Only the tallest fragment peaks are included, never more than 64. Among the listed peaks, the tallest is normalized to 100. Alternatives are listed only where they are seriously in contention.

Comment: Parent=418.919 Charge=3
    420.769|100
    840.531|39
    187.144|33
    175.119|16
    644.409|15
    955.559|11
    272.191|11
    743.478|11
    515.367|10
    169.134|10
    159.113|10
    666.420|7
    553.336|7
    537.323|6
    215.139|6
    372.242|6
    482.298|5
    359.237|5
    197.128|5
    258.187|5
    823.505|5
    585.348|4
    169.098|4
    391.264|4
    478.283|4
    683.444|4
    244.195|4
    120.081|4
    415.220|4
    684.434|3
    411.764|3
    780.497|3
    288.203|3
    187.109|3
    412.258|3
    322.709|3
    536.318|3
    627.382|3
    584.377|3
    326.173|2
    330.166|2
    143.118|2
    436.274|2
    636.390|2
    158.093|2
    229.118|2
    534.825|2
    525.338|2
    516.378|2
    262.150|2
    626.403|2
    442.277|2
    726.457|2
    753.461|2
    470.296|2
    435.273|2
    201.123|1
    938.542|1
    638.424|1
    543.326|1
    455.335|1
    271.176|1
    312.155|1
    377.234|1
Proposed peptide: [Dimethyl]-GTLDPVEK[Dimethyl]ALR - fairly confident
Formula: C56H99N15O17; Calculated monoisotopic mass: 1253.7343 Da; Share of listed intensity explained: 84%; Bonds covered: 10 of 10; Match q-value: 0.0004; Protein: Heat shock cognate 71 kDa protein (Hspa8, P63017); Protein's organism: Mus musculus; Precursor neutral mass: 1253.735 Da
Ions assigned: 420.769 is y7²⁺, 840.531 is y7, 187.144 is internal TL-CO, 175.119 is y1, 644.409 is y5, 955.559 is y8, 743.478 is y6, 515.367 is y4, 169.134 is internal PV-CO, 159.113 is a2, 666.420 is internal PVEK[Dimethyl]AL, 553.336 is internal PVEK[Dimethyl]A, 215.139 is internal TL, 372.242 is y6²⁺, 482.298 is internal PVEK[Dimethyl], 359.237 is y3, 197.128 is internal PV, 258.187 is y4²⁺, 823.505 is y7-NH3, 585.348 is y10²⁺, 169.098 is b2-H2O, 478.283 is y8²⁺, 415.220 is b4, 411.764 is y7-H2O²⁺, 288.203 is y2, 187.109 is b2, 412.258 is y7-NH3²⁺, 322.709 is y5²⁺, 627.382 is y5-NH3, 326.173 is internal LDP, 330.166 is internal TLD, 158.093 is y1-NH3, 229.118 is internal LD, 534.825 is y9²⁺, 626.403 is y5-H2O, 726.457 is y6-NH3, 470.296 is internal EK[Dimethyl]AL, 201.123 is internal LD-CO, 271.176 is y2-NH3, 312.155 is internal DPV

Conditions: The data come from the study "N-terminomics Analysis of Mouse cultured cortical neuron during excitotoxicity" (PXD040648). The specimen is from Mus musculus. The study asks which neuronal proteins are proteolytically processed during glutamate-induced excitotoxicity, using N-terminomics (TAILS) on cultured mouse cortical neurons. Untreated neurons and neurons treated with 100 µM glutamate, with or without 20 µM calpeptin, for 30 or 240 min were differentially dimethyl-labelled and combined 1:1, in three biological replicates. These runs appear to be fractions of a calpeptin plus glutamate, 240 min, replicate 3 mix. Sample details: strain: C57BL/6; material: primary cortical neurons (embryonic, 7 days in vitro); medium: neurobasal medium with B27; extract: N-terminal peptide enrichment (TAILS); fraction: fraction 2. The proteins underwent trypsin digestion. Setup: LTQ Orbitrap, HCD.